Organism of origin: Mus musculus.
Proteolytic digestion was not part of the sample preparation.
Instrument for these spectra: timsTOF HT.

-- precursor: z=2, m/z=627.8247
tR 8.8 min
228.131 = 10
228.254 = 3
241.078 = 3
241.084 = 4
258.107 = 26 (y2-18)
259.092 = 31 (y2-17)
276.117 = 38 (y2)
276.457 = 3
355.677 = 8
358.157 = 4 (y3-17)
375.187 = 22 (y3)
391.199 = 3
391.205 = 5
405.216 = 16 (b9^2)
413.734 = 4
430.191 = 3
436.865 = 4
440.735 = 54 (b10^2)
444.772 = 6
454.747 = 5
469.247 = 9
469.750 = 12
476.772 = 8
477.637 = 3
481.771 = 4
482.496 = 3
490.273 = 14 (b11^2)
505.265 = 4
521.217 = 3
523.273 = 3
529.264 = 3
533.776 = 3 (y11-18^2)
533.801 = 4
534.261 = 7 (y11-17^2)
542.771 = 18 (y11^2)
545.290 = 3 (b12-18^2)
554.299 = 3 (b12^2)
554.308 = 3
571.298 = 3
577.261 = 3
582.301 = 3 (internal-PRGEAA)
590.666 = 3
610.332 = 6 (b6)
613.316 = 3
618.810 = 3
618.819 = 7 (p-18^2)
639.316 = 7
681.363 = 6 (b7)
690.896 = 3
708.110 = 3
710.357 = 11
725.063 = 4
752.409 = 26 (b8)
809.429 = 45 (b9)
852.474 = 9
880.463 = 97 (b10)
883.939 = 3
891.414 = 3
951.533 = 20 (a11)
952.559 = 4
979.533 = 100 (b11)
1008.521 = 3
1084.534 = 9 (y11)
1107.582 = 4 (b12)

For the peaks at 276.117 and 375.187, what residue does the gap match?
They sit 99.070 apart, and that matches valine (V) (residue mass 99.068).

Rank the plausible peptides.
AVPRGEAAGAVQE [high]

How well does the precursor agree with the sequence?
The m/z calculates to 627.8255, so the error is -1.2 ppm.

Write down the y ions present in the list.
y2, y3 and y11.

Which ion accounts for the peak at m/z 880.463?
m/z 880.463 is labelled b10, which refers to the first 10 residues (AVPRGEAAGA), charge 1+.